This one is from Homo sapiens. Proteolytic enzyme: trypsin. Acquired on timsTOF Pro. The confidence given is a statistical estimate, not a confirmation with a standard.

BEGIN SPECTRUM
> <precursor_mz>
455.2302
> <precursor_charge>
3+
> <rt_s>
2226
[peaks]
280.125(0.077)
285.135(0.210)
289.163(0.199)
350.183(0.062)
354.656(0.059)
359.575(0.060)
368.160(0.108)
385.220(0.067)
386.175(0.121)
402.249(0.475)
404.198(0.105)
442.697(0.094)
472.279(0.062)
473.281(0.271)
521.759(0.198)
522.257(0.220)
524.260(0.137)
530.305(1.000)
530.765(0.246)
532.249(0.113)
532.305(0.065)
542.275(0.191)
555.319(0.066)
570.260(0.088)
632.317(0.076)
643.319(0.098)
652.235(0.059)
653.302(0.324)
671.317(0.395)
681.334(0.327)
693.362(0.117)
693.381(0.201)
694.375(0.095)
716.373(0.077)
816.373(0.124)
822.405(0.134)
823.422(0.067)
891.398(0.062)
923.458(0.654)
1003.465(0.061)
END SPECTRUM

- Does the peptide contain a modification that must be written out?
  No, there is none to report.

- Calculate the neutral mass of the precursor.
  A neutral mass of 1362.669 Da follows from (m/z − 1.00728) × 3.

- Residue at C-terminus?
  Residue: arginine (R).

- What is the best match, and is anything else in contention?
  1) GVFHTEYGALNR | 0.99

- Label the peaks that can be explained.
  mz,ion
285.135,internal FH
289.163,y2
368.160,internal HTE
385.220,y3-NH3
402.249,y3
473.281,y4
521.759,y9-H2O(2+)
522.257,y9-NH3(2+)
524.260,b5-H2O
530.305,y5
530.765,y9(2+)
542.275,b5
643.319,a6
653.302,b6-H2O
671.317,b6
693.362,y6
816.373,b7-H2O
822.405,y7
891.398,b8
923.458,y8

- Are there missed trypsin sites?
  Missed sites: 0.